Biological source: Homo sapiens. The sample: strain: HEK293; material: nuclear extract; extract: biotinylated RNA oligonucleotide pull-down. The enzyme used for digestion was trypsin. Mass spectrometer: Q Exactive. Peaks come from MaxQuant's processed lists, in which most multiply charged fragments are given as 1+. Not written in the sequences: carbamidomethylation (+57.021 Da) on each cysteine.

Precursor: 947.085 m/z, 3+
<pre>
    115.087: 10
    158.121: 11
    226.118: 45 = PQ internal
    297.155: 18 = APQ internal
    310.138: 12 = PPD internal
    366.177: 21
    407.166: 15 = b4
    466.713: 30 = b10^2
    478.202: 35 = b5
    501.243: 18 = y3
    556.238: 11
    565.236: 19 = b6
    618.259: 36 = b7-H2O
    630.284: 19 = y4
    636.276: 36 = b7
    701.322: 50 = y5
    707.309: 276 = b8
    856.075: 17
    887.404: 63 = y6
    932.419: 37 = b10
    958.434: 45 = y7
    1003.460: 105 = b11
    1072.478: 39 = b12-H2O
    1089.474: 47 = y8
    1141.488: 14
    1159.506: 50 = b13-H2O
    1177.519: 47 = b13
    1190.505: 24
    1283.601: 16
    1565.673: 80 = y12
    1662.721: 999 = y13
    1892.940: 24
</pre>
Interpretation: [-17.0265]-QSHAASAAPQASSPPDYTMAWAEYYR
Confidence: 99%
Chemical formula: C126H175N33O41S | Monoisotopic mass: 2838.2344 Da | Intensity explained: 93% | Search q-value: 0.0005 | Taxon: Homo sapiens | Measured neutral mass: 2838.233 Da